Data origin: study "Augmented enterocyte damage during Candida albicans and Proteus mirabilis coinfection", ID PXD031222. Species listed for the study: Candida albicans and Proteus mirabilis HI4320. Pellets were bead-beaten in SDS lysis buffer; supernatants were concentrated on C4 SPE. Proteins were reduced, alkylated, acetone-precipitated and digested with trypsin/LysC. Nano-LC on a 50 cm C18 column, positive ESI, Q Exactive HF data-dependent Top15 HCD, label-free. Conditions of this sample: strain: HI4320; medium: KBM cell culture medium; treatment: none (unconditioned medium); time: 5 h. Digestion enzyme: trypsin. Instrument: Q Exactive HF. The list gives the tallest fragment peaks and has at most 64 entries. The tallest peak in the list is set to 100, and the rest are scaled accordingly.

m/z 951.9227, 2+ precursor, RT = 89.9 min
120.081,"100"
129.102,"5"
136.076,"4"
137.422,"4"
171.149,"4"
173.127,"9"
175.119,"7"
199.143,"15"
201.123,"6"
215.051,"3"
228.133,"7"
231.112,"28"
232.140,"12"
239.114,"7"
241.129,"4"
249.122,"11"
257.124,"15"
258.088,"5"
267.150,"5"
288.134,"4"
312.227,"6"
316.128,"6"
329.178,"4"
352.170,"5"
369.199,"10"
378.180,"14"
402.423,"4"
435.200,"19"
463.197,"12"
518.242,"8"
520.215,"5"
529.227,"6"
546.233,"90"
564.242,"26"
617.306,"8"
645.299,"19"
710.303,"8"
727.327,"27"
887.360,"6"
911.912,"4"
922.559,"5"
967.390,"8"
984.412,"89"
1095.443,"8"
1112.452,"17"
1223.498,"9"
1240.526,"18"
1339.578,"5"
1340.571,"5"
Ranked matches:
- [-17.0265]-QGFFTVQQPC[+57.0215]PTC[+57.0215]HGR | 99%
PTMs: cyclisation to pyroglutamate on the N-terminus, carbamidomethylation on C10 and carbamidomethylation on C13; Precursor mass error: +0.4 ppm; Explained intensity: 85%; Bond coverage: 12 of 15; Protein: Chaperone protein DnaJ (dnaJ, B4F2V6); Protein positions: 176-191; Species: Proteus mirabilis; Neutral mass: 1901.831 Da
Assignments: 120.081 -> F immonium, 546.233 -> b5-H2O, 984.412 -> y8, 231.112 -> internal FT-H2O, 727.327 -> y6, 564.242 -> b5, 645.299 -> b6-H2O, 435.200 -> a4, 1240.526 -> y10, 1112.452 -> y9, 257.124 -> internal QQ, 463.197 -> b4, 232.140 -> y2, 249.122 -> internal FT, 369.199 -> y3, 1223.498 -> y10-NH3, 173.127 -> internal TV-CO, 710.303 -> y6-NH3, 967.390 -> y8-NH3, 1095.443 -> y9-NH3, 175.119 -> y1, 228.133 -> internal VQ, 201.123 -> internal TV, 887.360 -> y7, 316.128 -> b3, 529.227 -> y4, 352.170 -> y3-NH3, 1340.571 -> y11 M+1, 258.088 -> internal PC[+57.0215], 1339.578 -> y11, 329.178 -> internal TVQ, 288.134 -> a3